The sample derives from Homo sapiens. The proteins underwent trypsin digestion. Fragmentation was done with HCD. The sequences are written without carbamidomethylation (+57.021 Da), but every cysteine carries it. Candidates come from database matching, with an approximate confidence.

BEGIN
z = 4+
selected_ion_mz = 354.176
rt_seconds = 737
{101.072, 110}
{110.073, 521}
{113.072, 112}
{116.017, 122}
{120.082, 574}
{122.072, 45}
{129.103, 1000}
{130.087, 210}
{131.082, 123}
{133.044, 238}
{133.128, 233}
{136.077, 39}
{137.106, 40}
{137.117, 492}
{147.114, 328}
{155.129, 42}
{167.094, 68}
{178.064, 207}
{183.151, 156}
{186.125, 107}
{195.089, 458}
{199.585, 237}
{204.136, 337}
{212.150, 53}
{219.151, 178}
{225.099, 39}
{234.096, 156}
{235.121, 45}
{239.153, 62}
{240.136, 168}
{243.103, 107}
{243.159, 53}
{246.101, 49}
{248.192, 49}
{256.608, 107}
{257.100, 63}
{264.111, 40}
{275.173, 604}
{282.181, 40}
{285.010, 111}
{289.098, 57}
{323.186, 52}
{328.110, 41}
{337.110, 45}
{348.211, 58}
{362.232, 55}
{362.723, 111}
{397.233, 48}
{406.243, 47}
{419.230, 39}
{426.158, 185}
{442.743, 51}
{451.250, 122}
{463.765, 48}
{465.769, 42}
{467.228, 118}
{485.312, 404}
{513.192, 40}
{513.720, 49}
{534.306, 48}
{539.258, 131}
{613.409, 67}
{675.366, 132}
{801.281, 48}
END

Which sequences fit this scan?
* GHCASCQKPIAGK: 0.99

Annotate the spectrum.
ion	m/z
y1	147.114
y2	204.136
y3	275.173
y5	485.312
y5++	243.159
y6	613.409
y8++	451.250
b2	195.089
b3++	178.064
b4	426.158
b5	513.192
b5++	257.100
b7	801.281
b9++	513.720
y1-H2O	129.103
y1-NH3	130.087
y2-H2O	186.125
y7-NH3++	362.723
y8-NH3++	442.743
b6-H2O++	328.110
a2	167.094
internal-PIA	282.181
internal-CQ	289.098
immonium Q	101.072
immonium H	110.073
immonium C(cam)	133.044

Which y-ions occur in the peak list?
y1, y2, y3, y5, y6 and y8.

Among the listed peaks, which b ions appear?
b2, b3, b4, b5, b7 and b9.